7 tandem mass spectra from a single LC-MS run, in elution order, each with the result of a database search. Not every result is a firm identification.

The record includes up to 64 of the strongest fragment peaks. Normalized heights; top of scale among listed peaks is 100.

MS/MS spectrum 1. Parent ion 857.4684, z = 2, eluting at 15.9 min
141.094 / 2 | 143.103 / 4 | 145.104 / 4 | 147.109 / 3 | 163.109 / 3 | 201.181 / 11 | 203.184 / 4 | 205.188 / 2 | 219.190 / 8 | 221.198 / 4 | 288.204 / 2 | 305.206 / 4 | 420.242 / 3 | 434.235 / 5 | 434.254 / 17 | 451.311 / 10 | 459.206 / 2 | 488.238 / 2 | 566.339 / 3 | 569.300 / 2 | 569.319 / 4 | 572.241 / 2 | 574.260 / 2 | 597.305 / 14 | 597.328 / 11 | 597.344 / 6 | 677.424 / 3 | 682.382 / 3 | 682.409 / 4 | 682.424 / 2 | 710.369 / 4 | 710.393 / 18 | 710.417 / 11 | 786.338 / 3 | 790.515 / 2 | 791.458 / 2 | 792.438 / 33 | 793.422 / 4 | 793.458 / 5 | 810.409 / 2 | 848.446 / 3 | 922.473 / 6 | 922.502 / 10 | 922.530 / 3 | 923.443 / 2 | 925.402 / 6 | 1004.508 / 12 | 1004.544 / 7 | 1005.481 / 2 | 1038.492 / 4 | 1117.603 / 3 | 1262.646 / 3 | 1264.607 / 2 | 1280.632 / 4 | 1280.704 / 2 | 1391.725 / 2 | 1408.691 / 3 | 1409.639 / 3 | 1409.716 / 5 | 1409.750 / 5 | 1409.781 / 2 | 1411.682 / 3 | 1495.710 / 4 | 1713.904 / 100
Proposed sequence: [+304.2054]-EYIPDPEDK[+304.2054] (almost certain)
Calculated mass: 1712.9082 Da
Intensity explained: 55%
Peak assignments:
451.311 → y1
566.339 → y2
792.438 → y4
1004.508 → y6
1117.603 → y7
1280.632 → y8
434.254 → b1
597.328 → b2
710.393 → b3
922.473 → b5
1262.646 → y8-H2O
569.319 → a2
682.409 → a3
848.446 → precursor-H2O++
1713.904 → precursor

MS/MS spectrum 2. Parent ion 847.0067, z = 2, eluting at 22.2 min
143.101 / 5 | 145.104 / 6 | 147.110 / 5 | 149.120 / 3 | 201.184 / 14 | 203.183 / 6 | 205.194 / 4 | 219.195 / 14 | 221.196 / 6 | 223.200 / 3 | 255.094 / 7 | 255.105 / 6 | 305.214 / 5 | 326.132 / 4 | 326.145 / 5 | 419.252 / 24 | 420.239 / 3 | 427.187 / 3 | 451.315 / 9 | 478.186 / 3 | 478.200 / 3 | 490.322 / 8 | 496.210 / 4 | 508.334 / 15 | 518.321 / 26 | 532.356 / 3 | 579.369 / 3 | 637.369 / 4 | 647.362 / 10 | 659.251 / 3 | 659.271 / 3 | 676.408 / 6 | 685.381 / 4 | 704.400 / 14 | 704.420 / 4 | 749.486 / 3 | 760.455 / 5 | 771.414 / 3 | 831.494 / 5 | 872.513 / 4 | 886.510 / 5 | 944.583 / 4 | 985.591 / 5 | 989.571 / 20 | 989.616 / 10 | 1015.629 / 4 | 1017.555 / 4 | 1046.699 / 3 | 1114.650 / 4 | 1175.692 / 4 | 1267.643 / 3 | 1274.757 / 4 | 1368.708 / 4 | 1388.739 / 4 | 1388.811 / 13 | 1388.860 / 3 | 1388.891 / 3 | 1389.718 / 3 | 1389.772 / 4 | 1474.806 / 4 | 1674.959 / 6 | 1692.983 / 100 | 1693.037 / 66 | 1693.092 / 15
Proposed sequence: [+304.2054]-GAVDLAIAVQK[+304.2054] (highly likely)
Calculated mass: 1692.0395 Da
Intensity explained: 9%
Peak assignments:
451.315 → y1
579.369 → y2
749.486 → y4
1046.699 → y7
647.362 → b4
760.455 → b5
831.494 → b6
944.583 → b7
1015.629 → b8
305.214 → intact tag

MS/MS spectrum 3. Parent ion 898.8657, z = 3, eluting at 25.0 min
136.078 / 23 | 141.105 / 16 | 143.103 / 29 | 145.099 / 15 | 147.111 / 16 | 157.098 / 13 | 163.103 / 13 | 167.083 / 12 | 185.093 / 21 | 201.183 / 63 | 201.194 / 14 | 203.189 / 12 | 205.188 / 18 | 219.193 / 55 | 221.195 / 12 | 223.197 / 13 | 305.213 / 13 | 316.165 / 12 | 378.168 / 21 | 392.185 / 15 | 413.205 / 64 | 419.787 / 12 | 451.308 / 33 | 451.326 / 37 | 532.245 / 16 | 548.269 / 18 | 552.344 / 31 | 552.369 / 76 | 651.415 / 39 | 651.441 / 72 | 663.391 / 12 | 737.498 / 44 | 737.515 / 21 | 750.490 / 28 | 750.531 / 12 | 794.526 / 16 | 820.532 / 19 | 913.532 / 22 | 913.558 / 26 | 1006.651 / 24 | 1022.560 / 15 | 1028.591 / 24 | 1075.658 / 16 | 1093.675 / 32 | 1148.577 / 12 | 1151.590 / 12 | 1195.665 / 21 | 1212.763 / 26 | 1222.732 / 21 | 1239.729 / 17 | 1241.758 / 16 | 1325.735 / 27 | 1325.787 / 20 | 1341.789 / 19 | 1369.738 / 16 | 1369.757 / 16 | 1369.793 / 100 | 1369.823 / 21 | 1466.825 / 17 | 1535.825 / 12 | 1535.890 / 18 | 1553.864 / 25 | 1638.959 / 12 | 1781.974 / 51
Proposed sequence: [+304.2054]-K[+304.2054]TPASFEPSIDYVVTK[+304.2054] (almost certain)
Calculated mass: 2693.5408 Da
Intensity explained: 52%
Peak assignments:
451.326 → y1
552.369 → y2
651.441 → y3
750.490 → y4
913.558 → y5
1028.591 → y6
1325.787 → y9
663.391 → y9++
737.515 → b1
419.787 → b2++
1006.651 → b4
1093.675 → b5
1369.793 → b7
1466.825 → b8
1553.864 → b9
1781.974 → b11
1022.560 → b13++
1075.658 → b5-H2O
1222.732 → b6-H2O
1535.890 → b9-H2O
1341.789 → a7
157.098 → PS-CO internal
167.083 → PS-H2O internal
185.093 → PS internal
378.168 → DYV internal
413.205 → PSID internal
136.078 → Y immonium
305.213 → intact tag

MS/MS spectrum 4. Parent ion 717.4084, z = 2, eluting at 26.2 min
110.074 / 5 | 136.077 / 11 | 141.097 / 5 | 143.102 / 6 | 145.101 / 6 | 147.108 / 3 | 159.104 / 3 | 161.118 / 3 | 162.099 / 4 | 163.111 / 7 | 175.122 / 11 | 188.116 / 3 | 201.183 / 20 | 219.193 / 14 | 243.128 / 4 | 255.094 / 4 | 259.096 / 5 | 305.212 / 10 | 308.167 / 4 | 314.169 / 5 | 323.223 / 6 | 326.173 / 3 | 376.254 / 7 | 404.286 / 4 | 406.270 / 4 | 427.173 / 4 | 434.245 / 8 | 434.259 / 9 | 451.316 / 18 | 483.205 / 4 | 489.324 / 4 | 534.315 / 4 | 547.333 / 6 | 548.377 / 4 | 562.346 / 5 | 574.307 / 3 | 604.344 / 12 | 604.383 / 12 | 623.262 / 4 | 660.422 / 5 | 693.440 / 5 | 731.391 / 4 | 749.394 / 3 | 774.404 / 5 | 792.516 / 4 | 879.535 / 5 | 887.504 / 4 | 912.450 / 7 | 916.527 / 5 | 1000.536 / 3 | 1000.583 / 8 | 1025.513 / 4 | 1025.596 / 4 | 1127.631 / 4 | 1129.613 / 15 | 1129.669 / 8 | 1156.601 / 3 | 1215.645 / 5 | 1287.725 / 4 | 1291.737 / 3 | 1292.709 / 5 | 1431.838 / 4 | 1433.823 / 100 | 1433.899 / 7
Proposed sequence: [+304.2054]-ELLQQITER (highly likely)
Calculated mass: 1432.8192 Da
Intensity explained: 34%
Peak assignments:
175.122 → y1
774.404 → y6
887.504 → y7
1000.583 → y8
434.259 → b1
547.333 → b2
660.422 → b3
916.527 → b5
1433.823 → precursor
305.212 → intact tag

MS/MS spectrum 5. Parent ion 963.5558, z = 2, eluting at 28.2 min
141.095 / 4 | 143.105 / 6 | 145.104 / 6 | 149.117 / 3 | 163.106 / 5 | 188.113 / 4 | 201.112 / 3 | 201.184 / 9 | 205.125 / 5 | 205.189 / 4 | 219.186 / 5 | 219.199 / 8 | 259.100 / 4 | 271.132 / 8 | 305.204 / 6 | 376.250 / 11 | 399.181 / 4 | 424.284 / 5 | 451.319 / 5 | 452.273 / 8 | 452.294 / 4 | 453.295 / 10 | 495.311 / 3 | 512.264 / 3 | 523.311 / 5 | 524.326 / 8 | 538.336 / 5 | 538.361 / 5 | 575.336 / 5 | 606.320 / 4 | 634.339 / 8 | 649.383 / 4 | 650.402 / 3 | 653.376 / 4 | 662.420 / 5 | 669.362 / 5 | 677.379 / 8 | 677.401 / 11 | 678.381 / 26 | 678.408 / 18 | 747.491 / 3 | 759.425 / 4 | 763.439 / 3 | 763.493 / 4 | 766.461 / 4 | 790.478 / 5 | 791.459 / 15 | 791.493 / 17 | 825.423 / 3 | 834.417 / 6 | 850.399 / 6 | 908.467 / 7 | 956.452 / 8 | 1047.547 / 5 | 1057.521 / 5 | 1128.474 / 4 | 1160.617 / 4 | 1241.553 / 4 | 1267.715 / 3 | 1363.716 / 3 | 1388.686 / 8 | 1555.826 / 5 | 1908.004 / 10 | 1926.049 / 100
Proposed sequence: [+304.2054]-AEEAENVILDSK[+304.2054] (highly likely)
Calculated mass: 1925.0567 Da
Intensity explained: 9%
Peak assignments:
451.319 → y1
653.376 → y3
766.461 → y4
376.250 → b1
634.339 → b3
834.417 → b5
1047.547 → b7
1160.617 → b8

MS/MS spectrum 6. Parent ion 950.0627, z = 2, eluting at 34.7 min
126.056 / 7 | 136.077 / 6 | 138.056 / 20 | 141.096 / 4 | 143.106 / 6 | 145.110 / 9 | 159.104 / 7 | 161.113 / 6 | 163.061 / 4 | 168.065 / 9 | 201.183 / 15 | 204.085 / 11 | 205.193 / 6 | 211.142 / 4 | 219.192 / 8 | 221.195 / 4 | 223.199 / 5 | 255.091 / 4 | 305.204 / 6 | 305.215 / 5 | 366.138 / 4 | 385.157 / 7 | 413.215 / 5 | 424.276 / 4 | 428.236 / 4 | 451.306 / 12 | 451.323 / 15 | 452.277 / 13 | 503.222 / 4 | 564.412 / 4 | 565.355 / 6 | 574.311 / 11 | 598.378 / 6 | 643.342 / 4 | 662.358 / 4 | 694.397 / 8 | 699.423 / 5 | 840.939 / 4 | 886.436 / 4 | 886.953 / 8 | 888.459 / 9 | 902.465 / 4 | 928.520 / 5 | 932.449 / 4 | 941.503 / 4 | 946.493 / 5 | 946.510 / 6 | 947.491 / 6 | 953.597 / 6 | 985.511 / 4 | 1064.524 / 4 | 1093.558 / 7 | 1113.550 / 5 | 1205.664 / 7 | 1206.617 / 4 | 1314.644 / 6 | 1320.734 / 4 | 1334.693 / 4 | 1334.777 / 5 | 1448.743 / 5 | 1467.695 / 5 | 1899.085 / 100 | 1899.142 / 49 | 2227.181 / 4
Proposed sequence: [+304.2054]-FLEHDFLLEK[+304.2054] (more likely than not) / [+304.2054]-FIEHDFLLEK[+304.2054] (less likely)
Peak assignments (first sequence):
451.323 → y1
953.597 → y5
1205.664 → y7
1334.693 → y8
452.277 → b1
565.355 → b2
694.397 → b3
946.493 → b5
1093.558 → b6
1206.617 → b7
1448.743 → b9
424.276 → a1

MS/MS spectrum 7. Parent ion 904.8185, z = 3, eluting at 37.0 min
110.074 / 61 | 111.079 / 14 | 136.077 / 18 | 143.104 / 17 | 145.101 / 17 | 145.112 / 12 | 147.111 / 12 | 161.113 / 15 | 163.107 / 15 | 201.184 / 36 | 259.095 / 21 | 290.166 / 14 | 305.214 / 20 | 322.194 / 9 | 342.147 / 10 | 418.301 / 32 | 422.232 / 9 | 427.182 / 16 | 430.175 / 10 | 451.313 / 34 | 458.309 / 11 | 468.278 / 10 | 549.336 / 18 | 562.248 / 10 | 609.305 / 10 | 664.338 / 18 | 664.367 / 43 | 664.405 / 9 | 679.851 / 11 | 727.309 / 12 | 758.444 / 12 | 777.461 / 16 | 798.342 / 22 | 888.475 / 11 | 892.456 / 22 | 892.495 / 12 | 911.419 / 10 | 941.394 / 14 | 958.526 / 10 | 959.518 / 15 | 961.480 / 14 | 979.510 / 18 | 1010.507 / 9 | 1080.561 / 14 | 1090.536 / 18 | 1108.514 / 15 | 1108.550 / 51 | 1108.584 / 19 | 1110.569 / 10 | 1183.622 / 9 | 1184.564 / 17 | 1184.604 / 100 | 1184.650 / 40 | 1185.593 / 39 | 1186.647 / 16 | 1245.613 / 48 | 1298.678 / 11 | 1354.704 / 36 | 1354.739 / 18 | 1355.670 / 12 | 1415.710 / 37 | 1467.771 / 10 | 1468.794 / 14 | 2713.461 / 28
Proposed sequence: [+304.2054]-LMDIDSEHLGIPEAEYHAIVR (almost certain)
Calculated mass: 2711.3896 Da
Intensity explained: 50%
Peak assignments:
458.309 → y4
758.444 → y6
958.526 → y8
1184.604 → y10
1354.704 → y12
1467.771 → y13
418.301 → b1
549.336 → b2
664.367 → b3
777.461 → b4
979.510 → b6
1108.550 → b7
1245.613 → b8
679.851 → b9++
1415.710 → b10
961.480 → b6-H2O
1090.536 → b7-H2O
1080.561 → a7
427.182 → PEAE internal
430.175 → EYH internal
727.309 → PEAEYH internal
110.074 → H immonium
136.077 → Y immonium
305.214 → intact tag
111.079 → H immonium isotope

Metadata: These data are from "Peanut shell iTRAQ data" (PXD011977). The sample derives from Arachis hypogaea. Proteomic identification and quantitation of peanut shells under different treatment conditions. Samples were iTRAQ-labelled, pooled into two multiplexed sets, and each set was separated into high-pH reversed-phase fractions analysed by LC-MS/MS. Sample conditions: run type: fraction series; material: shell; extract: high-pH reversed-phase peptide fraction; itraq channels: mixed treatment conditions. Enzyme: trypsin. Mass spectrometer used: TripleTOF 5600.